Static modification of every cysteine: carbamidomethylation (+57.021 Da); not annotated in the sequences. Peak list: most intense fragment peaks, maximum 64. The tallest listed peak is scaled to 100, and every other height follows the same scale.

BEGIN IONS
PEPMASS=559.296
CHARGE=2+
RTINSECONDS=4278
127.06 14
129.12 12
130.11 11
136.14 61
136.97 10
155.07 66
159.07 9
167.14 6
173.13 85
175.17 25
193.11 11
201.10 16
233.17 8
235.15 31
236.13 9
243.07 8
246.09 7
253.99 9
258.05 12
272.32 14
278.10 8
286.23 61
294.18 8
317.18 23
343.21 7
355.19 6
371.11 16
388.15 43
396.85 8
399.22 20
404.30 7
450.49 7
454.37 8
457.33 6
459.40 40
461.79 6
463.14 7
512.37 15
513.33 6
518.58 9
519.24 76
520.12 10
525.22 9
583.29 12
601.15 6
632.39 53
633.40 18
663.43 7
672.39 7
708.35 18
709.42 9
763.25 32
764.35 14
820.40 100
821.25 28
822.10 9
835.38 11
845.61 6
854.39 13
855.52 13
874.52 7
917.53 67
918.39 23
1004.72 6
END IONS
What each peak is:
173.13 → a2+
175.17 → y1+
201.10 → b2+
246.09 → y2+
317.18 → y3+
355.19 → b4+
371.11 → y4-NH3+
388.15 → y4+
459.40 → y9++
519.24 → y5+
520.12 → y5+ 13C
632.39 → y6+
633.40 → y6+ 13C
763.25 → y7+
764.35 → y7+ 13C
820.40 → y8+
821.25 → y8+ 13C
854.39 → b9-H2O+
917.53 → y9+
918.39 → y9+ 13C
Likeliest peptide: SIPGMLMAAAR (confidence 99%)
Formula: C47H84N14O13S2
Theoretical neutral mass: 1116.5784 Da
Share of listed intensity explained: 54%
Protein: Dihydroxy-acid dehydratase (ilvD, I7FCR6)
Taxon: Mycolicibacterium smegmatis

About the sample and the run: This sample is of Mycolicibacterium smegmatis origin. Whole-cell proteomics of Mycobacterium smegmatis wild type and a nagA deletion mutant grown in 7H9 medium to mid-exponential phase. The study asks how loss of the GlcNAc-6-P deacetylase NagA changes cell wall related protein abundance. Conditions of this sample: material: whole cells; medium: Middlebrook 7H9; time: mid-exponential phase (OD600 0.8); genotype: nagA deletion mutant. The protein sample was treated with trypsin for digestion. The instrument was Orbitrap Fusion. Fragment masses are of low resolution, good to about 0.5 m/z.